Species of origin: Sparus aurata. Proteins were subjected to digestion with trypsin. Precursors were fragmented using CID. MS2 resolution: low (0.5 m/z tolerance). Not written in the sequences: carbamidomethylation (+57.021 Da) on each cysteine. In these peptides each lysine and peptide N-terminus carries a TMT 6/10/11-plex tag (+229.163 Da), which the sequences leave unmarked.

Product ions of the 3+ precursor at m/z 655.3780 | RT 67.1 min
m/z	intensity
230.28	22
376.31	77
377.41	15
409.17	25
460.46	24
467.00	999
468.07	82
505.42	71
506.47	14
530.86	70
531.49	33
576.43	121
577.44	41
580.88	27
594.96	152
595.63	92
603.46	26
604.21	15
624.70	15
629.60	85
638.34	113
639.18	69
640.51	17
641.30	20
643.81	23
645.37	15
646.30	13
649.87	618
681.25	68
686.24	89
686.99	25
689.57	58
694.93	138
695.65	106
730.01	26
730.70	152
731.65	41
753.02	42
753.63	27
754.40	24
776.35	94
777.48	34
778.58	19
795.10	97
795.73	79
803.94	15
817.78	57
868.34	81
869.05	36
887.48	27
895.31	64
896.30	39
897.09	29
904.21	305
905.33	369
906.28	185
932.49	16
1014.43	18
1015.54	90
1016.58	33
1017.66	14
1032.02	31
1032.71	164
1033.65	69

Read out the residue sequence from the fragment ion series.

Precursor record: m/z 655.3780 | charge 3+ | neutral mass 1963.112 Da.

y series | from C-terminus | start H2O + H+ (19.018):
y1 376.31: +357.29 = K(+229.16)
y2 505.42: +129.11 = E
y3 576.43: +71.01 = A
y4 689.57: +113.14 = L/I
y5 776.35: +86.78 = S
y7 1032.71: +256.36 = maybe Q + Q
Intact peptide (MH+) less the final y ion: 931.41 = residues not identified by this step

So far the sequence reads [gap 931.41][gap 256.36]SLAEK, with masses in place of the unread parts. L is written for L/I.

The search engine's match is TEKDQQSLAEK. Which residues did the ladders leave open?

[TMT6plex]-TEK[TMT6plex]D weighs 931.538, for the gap of 931.41.
QQ weighs 256.117, for the gap of 256.36.
Peptide mass: 1963.119 Da (calculated).

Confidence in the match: 99%
Fragment matches:
y1 376.31
y2 505.42
y3 576.43
y4 689.57
y5 776.35
y7 1032.71
y9(2+) 753.02
b2 460.46
b4(2+) 467.00
b5(2+) 530.86
b6(2+) 594.96
b7(2+) 638.34
b8(2+) 694.93
b9(2+) 730.70
b10(2+) 795.10
y7-NH3 1015.54
b7-H2O(2+) 629.60
p-H2O(3+) 649.87
y1 isotope 377.41
y2 isotope 506.47
y3 isotope 577.44
y5 isotope 777.48
y7-NH3 isotope 1016.58
y7 isotope 1033.65